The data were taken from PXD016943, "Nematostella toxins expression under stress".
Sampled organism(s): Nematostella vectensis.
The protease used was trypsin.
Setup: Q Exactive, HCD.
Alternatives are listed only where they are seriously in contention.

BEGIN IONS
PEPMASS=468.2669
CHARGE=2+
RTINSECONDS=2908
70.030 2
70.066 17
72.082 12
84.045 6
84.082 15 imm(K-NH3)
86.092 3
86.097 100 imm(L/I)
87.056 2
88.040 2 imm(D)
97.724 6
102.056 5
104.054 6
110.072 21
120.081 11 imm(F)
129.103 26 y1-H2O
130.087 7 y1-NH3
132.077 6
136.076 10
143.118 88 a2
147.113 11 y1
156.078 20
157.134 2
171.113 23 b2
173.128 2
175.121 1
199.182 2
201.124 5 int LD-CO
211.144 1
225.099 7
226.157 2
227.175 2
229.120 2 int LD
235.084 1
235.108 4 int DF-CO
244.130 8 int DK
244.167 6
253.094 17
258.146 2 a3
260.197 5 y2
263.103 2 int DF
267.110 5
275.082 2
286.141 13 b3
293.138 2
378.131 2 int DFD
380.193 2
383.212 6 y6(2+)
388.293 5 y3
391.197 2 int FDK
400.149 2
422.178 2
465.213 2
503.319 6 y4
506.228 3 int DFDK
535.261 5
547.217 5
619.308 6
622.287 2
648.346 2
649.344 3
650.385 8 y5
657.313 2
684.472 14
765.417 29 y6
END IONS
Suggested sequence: GLDFDKIK
Confidence in the match: very strong
Elemental formula: C43H70N10O13; Cleavages seen: 6 of 7; Neutral mass: 934.519 Da; Stretches of unproven order: G1-L2